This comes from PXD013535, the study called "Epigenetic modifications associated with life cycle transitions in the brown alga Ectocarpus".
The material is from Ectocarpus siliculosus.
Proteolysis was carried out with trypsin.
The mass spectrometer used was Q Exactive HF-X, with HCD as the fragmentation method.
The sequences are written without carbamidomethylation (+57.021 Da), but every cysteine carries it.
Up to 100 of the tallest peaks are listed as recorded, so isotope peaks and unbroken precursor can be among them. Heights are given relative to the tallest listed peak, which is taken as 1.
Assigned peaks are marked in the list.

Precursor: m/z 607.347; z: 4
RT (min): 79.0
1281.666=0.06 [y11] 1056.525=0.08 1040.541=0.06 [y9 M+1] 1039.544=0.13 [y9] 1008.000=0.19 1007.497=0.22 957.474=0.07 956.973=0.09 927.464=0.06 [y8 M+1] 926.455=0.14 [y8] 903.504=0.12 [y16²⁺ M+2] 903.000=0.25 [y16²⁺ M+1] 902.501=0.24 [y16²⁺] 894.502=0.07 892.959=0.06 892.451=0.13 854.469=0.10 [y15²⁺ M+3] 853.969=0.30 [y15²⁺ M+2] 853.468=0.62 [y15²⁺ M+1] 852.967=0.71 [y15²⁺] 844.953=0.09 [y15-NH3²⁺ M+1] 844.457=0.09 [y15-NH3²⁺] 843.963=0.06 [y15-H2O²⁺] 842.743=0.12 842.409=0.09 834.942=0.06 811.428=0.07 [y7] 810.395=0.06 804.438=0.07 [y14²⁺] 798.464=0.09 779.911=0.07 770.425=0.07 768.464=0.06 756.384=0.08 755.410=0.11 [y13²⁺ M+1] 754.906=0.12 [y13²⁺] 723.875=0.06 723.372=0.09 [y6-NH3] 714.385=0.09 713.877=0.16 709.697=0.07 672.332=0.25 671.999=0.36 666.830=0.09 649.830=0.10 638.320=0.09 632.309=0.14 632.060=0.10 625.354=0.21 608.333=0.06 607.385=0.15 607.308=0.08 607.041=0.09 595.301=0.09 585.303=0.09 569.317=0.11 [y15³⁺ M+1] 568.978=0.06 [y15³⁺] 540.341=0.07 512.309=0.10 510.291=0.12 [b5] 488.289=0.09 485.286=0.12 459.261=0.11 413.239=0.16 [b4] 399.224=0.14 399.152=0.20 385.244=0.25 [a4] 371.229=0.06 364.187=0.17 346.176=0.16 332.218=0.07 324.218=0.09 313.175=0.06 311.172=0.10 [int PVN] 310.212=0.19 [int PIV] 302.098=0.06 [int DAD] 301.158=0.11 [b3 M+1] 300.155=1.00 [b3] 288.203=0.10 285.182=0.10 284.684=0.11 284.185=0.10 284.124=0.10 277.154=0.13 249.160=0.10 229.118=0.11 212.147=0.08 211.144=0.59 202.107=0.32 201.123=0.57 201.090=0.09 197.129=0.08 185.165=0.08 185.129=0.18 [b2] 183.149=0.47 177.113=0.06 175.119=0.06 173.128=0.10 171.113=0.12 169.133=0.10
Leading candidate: LADIPIVPVNLNKIDADHDLLK (very strong, 99%)
PTMs: none
Monoisotopic mass: 2425.3581 Da
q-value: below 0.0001
Taxon: Ectocarpus siliculosus
Neutral mass: 2425.359 Da
Stretches of unproven order: L1-A2, N10-L11, N12-K13, A16-K22
Probable co-eluting peptide: VAEVLPGEDITEDEIKELGDKMHAELR/5 at m/z 608.11, with b2 171.11, y1 175.12, y2 288.20, b4 399.22, b5 512.31, y6 756.38, y9 1056.53